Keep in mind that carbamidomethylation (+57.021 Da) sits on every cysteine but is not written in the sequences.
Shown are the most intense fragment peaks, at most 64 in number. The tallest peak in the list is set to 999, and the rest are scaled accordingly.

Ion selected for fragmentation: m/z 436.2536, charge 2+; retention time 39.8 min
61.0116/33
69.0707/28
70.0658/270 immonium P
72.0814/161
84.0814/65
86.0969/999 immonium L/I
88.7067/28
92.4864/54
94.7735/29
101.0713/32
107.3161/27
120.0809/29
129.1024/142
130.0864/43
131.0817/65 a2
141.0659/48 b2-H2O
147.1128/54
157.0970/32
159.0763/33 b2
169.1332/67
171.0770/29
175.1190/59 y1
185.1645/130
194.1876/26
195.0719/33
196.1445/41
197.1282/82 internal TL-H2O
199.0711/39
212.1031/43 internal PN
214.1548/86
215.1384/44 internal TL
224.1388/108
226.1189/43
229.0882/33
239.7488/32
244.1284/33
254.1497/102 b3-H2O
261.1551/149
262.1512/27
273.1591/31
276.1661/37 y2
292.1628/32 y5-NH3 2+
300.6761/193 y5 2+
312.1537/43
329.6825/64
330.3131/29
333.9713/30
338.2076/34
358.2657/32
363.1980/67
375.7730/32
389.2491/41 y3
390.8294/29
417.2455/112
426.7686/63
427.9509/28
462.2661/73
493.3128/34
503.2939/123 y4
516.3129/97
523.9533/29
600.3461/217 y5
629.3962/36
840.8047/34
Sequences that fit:
1. GTLPNITR - 0.99
Modified residues: none
Calculated monoisotopic mass: 870.4923 Da
Matched intensity: 49%
Backbone bonds with an ion: 6 of 7
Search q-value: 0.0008
Species: Sparus aurata
Observed mass: 870.493 Da
Order not fixed by the main ion series: G1-T2

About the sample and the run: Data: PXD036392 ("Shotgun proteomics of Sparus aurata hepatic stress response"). Species sampled: Sparus aurata. Sample conditions: material: liver; trial: overcrowding; time: 54 days. The protease used was trypsin. Instrument | Q Exactive.